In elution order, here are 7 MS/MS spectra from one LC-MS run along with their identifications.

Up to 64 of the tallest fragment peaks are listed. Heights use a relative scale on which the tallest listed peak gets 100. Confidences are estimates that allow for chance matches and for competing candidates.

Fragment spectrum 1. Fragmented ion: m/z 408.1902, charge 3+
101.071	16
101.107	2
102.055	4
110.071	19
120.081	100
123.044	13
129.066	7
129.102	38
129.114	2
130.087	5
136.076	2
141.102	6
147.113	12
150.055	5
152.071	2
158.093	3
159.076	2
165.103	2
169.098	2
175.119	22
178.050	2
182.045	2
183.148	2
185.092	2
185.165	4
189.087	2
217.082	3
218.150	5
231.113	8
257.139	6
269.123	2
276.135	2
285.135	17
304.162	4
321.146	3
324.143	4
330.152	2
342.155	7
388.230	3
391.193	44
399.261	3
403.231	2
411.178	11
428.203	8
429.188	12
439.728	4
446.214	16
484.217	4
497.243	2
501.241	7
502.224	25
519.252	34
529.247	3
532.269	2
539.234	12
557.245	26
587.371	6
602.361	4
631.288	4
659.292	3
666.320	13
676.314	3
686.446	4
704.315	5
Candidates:
  HFGSQFQSER (prob. 0.99)
Modified residues: none
Matched peaks:
101.071 → Imm-Q
102.055 → Imm-E
110.071 → Imm-H
120.081 → Imm-F
129.114 → Imm-R
158.093 → y1-17
175.119 → y1
189.087 → SE-28 internal
217.082 → SE internal
257.139 → a2
276.135 → QF internal
285.135 → b2
304.162 → y2
324.143 → b3-18
342.155 → b3
391.193 → y3
411.178 → b4-18
429.188 → b4
501.241 → y4-18
502.224 → y4-17
519.252 → y4
529.247 → a5
539.234 → b5-18
557.245 → b5
666.320 → y5
704.315 → b6

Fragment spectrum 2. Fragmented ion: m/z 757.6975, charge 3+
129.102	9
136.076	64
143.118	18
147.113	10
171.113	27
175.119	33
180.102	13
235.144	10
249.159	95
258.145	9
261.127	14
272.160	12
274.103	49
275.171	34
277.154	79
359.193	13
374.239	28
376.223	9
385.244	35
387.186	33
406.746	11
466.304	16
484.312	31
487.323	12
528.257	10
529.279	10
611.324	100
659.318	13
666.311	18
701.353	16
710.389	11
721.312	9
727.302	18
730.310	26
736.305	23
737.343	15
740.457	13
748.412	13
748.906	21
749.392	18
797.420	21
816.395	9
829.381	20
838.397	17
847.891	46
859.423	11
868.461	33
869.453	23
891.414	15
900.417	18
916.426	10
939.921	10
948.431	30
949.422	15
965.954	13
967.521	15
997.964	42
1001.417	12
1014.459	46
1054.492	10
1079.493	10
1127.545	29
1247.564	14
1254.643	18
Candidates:
  IYVNSPGGHVESGDSIHDM(ox)IK (prob. 0.90)
Modified residues: oxidation on M19
Matched peaks:
129.102 → y1-18
136.076 → Imm-Y
147.113 → y1
249.159 → a2
277.154 → b2
376.223 → b3
659.318 → y5
847.891 → y16^2+
859.423 → y7
891.414 → y17^2+
916.426 → y18-64^2+
939.921 → y18-17^2+
948.431 → y18^2+
997.964 → y19^2+
1014.459 → y9-17
1079.493 → y20^2+
1247.564 → y11
Likely interfering peptide: SDAIINAVSDTHDR, charge 2, m/z 757.36; its peaks: y1 175.119, b3 274.103, b4 387.186, y6 730.310, y7 829.381, y8 900.417, y10 1127.545

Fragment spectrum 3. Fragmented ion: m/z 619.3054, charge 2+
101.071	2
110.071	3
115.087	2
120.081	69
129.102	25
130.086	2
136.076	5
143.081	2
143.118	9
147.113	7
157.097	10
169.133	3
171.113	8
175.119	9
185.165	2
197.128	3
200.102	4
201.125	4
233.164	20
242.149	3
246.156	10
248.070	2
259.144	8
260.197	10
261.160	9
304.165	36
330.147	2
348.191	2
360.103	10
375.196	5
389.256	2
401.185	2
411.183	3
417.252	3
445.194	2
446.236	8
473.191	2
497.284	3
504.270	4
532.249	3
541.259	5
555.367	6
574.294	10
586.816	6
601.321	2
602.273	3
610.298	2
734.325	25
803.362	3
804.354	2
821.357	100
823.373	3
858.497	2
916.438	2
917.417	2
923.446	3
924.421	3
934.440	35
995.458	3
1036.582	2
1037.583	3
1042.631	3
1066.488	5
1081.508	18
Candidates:
  GVFLSC(cam)QAEAR (prob. 0.99)
Modified residues: carbamidomethylation on C6
Matched peaks:
101.071 → Imm-Q
120.081 → Imm-F
129.102 → a2
157.097 → b2
175.119 → y1
200.102 → QA internal
201.125 → LS internal
233.164 → FL-28 internal
246.156 → y2
248.070 → SC(cam) internal
261.160 → FL internal
304.165 → b3
348.191 → FLS internal
375.196 → y3
389.256 → a4
411.183 → y7^2+
417.252 → b4
446.236 → y4
532.249 → y9-18^2+
541.259 → y9^2+
574.294 → y5
610.298 → parent-18^2+
734.325 → y6
821.357 → y7
916.438 → y8-18
917.417 → y8-17
934.440 → y8
1081.508 → y9

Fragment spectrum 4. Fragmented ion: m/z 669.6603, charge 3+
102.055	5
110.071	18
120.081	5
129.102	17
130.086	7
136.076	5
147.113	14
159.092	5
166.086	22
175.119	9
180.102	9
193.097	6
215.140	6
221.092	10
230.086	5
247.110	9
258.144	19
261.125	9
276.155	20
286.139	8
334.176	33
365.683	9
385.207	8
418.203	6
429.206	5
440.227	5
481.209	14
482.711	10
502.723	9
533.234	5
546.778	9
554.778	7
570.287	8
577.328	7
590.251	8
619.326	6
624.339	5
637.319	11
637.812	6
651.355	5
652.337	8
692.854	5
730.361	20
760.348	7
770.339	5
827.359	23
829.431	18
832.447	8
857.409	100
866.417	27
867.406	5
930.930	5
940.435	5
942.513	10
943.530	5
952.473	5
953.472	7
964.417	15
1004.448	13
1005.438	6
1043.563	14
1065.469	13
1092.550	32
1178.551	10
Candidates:
  GRAPYNAVLTHGFTMDEK (prob. 0.99)
Modified residues: none
Matched peaks:
102.055 → Imm-E
110.071 → Imm-H
120.081 → Imm-F
129.102 → y1-18
130.086 → y1-17
136.076 → Imm-Y
147.113 → y1
215.140 → LT internal
258.144 → y2-18
261.125 → PY internal
276.155 → y2
365.683 → b7^2+
482.711 → y8^2+
533.234 → y9^2+
619.326 → b12^2+
692.854 → b13^2+
730.361 → b7
770.339 → y6
827.359 → y7
829.431 → b8
857.409 → b16-18^2+
866.417 → b16^2+
930.930 → b17^2+
942.513 → b9
964.417 → y8
1043.563 → b10
1065.469 → y9
1178.551 → y10

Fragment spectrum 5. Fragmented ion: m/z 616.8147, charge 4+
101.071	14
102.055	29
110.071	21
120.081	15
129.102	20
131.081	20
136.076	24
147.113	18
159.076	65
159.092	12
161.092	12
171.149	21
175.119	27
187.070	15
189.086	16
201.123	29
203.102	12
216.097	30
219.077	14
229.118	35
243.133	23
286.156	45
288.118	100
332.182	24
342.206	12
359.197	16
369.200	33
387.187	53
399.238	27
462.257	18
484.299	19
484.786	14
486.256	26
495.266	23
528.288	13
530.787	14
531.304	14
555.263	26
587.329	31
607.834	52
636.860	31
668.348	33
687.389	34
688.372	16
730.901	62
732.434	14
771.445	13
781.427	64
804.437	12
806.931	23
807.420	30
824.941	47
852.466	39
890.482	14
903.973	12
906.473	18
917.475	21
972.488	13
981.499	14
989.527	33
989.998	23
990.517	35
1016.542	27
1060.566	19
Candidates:
  TGEVVGDGTSTSTVLAHAILADGHR (prob. 0.99)
Modified residues: none
Matched peaks:
102.055 → Imm-E
110.071 → Imm-H
131.081 → a2
159.076 → b2
161.092 → TS-28 internal
175.119 → y1
187.070 → GE internal
189.086 → TS internal
201.123 → TV internal
229.118 → EV internal
288.118 → b3
369.200 → y3
387.187 → b4
486.256 → b5
495.266 → y9^2+
530.787 → y10^2+
555.263 → y5
587.329 → y11^2+
636.860 → y12^2+
668.348 → y6
687.389 → y13^2+
730.901 → y14^2+
781.427 → y7
824.941 → y16^2+
852.466 → y8
903.973 → y18^2+
989.527 → y9
989.998 → y20^2+
1060.566 → y10

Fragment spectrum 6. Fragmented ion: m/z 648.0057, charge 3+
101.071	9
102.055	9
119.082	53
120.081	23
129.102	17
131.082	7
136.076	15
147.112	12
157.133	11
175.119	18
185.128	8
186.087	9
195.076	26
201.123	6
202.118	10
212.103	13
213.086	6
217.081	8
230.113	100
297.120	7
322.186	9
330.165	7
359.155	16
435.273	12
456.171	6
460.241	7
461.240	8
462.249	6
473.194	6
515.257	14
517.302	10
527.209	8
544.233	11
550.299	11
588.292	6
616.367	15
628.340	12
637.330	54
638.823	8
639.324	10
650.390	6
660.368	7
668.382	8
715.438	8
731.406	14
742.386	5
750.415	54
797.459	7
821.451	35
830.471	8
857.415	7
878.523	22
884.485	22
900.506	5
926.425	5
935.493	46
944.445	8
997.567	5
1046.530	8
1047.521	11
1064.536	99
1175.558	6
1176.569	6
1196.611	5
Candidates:
  SEIVQNLEEGQVVDGVVK (prob. 0.90)
  RADATINDSLSFLDFKK at M+1 (prob. 0.05)
Another sequence also explains some of the peaks.
Modified residues: none
Matched peaks, taking the likeliest candidate:
101.071 → Imm-Q
102.055 → Imm-E
129.102 → y1-18
147.112 → y1
217.081 → b2
330.165 → b3
517.302 → y5
616.367 → y6
715.438 → y7
900.506 → y9
Likely interfering peptide: TQENALSDIFR, charge 2, m/z 647.33; its peaks: y1 175.119, b2 230.113, y2 322.186, b3 359.155, y3 435.273, b5 544.233, y4 550.299, y5 637.330, y6 750.415, y7 821.451, y8 935.493, y9 1064.536

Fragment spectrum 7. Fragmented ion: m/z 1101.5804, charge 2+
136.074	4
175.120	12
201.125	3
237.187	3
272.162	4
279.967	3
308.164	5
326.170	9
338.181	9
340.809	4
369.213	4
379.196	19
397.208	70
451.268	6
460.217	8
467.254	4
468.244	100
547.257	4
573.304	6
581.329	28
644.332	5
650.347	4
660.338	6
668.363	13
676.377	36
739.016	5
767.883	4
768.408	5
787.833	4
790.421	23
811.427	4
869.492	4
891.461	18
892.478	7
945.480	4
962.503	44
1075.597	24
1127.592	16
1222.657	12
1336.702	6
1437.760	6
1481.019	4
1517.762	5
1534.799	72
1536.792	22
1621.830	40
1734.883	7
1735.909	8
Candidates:
  (pyro)-QITAALSPTNFIATNPQLYR (prob. 0.99)
Modified residues: cyclisation to pyroglutamate on the N-terminus
Matched peaks:
136.074 → Imm-Y
175.120 → y1
201.125 → LS internal
272.162 → ALS internal
308.164 → b3-18
326.170 → b3
338.181 → y2
369.213 → a4
379.196 → b4-18
397.208 → b4
451.268 → y3
460.217 → PTNF internal
468.244 → b5
573.304 → PTNFI internal
581.329 → b6
650.347 → b7-18
660.338 → y11-17^2+
668.363 → b7
676.377 → y5
790.421 → y6
811.427 → y14^2+
891.461 → y7
945.480 → y8-17
962.503 → y8
1075.597 → y9
1222.657 → y10
1336.702 → y11
1437.760 → y12
1517.762 → y13-17
1534.799 → y13
1621.830 → y14

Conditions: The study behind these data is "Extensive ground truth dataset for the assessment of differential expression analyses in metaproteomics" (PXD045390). A ground-truth metaproteomics dataset built to benchmark statistical methods for differential protein abundance. Six microbes were grown in biological quadruplicate under one or two conditions (temperature, light, medium, or closely related strains) and their peptides were mixed at defined ratios into three background matrices (mouse feces, sterile corn root, gnotobiotic mouse feces), giving 13 mixes of different complexity in quadruplicate; pure cultures were also measured. The digest was prepared with trypsin. Measured on Orbitrap Exploris 480 (HCD).